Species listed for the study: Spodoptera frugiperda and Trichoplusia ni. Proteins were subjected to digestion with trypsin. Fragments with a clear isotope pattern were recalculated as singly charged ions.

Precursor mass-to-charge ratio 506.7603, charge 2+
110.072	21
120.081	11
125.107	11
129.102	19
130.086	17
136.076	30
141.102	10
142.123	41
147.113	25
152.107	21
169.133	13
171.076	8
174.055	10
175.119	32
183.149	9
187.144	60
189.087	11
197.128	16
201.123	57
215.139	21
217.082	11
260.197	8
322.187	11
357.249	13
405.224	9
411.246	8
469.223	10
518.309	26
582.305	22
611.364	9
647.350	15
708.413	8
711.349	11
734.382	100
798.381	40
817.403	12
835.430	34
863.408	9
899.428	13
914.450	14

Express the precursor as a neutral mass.
Take the m/z, subtract 1.00728, multiply what remains by 2, and you get 1011.506 Da.

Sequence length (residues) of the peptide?
The peptide is 8 residues long.

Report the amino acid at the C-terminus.
Arginine (R)

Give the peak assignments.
{"y1 +R": 175.119, "y2 +F": 322.187, "y3 +M(ox)": 469.223, "y4 +L": 582.305, "y5 +E": 711.349, "y6 +S": 798.381, "y7 +T": 899.428, "b2 +LT": 215.139, "y3-CH4SO": 405.224, "y4-CH4SO": 518.309, "y5-CH4SO": 647.350, "y6-CH4SO": 734.382, "y7-CH4SO": 835.430, "b2-H2O": 197.128, "a2": 187.144, "imm. F": 120.081}

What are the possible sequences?
1) LTSELM(ox)FR | 99%

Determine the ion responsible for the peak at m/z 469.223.
You are looking at y3 at m/z 469.223, which corresponds to the last 3 residues (MFR), charge 1+.

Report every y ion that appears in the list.
y1, y2, y3, y4, y5, y6 and y7.

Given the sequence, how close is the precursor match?
Theoretical m/z 506.7602; mass error +0.1 ppm.

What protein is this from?
Uncharacterized protein LOC118277042 (LOC118277042, A0A9R0EQS6, Spodoptera frugiperda), residues 491 to 498; the same sequence is also encoded elsewhere (other genes: 1).